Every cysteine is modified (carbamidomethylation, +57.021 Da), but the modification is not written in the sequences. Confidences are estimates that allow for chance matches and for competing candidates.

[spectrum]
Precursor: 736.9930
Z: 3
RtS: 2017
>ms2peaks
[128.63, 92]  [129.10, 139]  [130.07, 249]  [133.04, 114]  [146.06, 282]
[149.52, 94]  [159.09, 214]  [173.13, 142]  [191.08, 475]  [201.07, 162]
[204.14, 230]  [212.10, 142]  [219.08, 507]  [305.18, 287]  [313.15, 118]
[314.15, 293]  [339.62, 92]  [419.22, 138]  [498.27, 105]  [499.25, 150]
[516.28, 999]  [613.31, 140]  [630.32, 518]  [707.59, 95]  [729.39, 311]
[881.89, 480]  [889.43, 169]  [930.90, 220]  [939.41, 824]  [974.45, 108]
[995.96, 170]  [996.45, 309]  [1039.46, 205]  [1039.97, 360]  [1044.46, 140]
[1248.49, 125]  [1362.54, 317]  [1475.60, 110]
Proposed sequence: MSLN[Deamidated]GQRGECWCVNPNTGK
Est. probability: 0.99
Mods: deamidation on N4
Formula: C89H141N29O31S3
Explained intensity: 82%
Protein match: Insulin-like growth factor-binding protein 2 (IGFBP2, P18065)
Position in protein: 274-292
Protein's organism: Homo sapiens
Neutral mass: 2207.957 Da
Matched peaks:
  204.14 y2
  305.18 y3
  419.22 y4
  516.28 y5
  630.32 y6
  729.39 y7
  889.43 y8
  881.89 y15^2+
  939.41 y16^2+
  995.96 y17^2+
  1039.46 y18^2+
  219.08 b2
  974.45 b9
  129.10 y1-H2O
  498.27 y5-H2O
  499.25 y5-NH3
  613.31 y6-NH3
  930.90 y16-NH3^2+
  201.07 b2-H2O
  314.15 b3-H2O
  191.08 a2
  212.10 int(NP)
  313.15 int(PNT)
  133.04 C(cam) immonium
  159.09 W immonium
  996.45 y17^2+ isotope
  1039.97 y18^2+ isotope

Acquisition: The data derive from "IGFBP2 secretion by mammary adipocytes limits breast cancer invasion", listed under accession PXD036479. Derived from Homo sapiens. The sample: material: conditioned medium; extract: GFP-trap immunoprecipitation after DTBP cross-linking. The proteins underwent trypsin digestion. Instrument: Q Exactive HF, HCD.